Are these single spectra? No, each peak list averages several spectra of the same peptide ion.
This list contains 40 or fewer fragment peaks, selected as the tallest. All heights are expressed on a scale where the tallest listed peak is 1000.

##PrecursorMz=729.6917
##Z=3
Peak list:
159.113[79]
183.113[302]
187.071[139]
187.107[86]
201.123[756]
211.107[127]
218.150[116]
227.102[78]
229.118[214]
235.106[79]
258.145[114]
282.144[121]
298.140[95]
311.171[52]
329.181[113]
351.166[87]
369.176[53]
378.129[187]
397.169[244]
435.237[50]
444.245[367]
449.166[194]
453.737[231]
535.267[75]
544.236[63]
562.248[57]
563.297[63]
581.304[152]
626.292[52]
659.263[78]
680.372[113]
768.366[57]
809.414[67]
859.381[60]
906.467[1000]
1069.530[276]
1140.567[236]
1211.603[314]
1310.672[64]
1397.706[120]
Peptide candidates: {"EVADFDISVAAYPEVHPEAK": "confident, 99%"}
Mods: none | Bond coverage: 13 of 19 | Residues the ladder does not order: E1-V2, A3-F5, D6-I7, P17-E18, A19-K20
Marked peaks: 218.150 (y2), 444.245 (y4), 581.304 (y5), 680.372 (y6), 809.414 (y7), 906.467 (y8), 453.737 (y8++), 1069.530 (y9), 535.267 (y9++), 1140.567 (y10), 1211.603 (y11), 1310.672 (y12), 1397.706 (y13), 229.118 (b2), 562.248 (b5), 329.181 (y3-H2O), 563.297 (y5-H2O), 211.107 (b2-H2O), 282.144 (b3-H2O), 397.169 (b4-H2O), 544.236 (b5-H2O), 659.263 (b6-H2O), 859.381 (b8-H2O), 201.123 (a2), 159.113 (int(SV-CO)), 187.071 (int(AD)), 187.107 (int(SV)), 227.102 (int(PE)), 235.106 (int(AY)), 258.145 (int(SVA)), 298.140 (int(PEA)), 378.129 (int(DFD)), 449.166 (int(ADFD))

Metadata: Biological source: Escherichia coli. The peptide ions were fragmented by HCD.